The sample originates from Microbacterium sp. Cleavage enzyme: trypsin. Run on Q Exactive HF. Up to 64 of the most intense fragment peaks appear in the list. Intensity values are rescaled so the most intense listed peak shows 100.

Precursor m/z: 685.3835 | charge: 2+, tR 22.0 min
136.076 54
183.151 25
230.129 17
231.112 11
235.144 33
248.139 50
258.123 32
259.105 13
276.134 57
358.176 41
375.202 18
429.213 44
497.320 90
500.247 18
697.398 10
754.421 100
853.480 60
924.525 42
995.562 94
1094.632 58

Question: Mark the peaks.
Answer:
* 497.320 = y4
* 697.398 = y6 +AE
* 754.421 = y7 +G
* 853.480 = y8 +V
* 924.525 = y9 +A
* 995.562 = y10 +A
* 1094.632 = y11 +V
* 276.134 = b2 +QF
* 375.202 = b3 +V
* 258.123 = b2-H2O
* 259.105 = b2-NH3
* 358.176 = b3-NH3
* 429.213 = b4-NH3
* 500.247 = b5-NH3
* 248.139 = a2

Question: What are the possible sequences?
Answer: QFVAAVGAEPRPK [firm, 99%]

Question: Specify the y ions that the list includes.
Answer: y4, y6, y7, y8, y9, y10 and y11.

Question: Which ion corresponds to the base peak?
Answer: m/z 754.421, ion y7, the last 7 residues (GAEPRPK), charge 1+.

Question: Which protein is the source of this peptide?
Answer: Succinyl-diaminopimelate desuccinylase (F6W70_05510, A0AAD3X3Z4, Microbacterium maritypicum), residues 292 to 304; it is shared, with other genes numbering 2.

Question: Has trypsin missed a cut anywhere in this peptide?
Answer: There are none.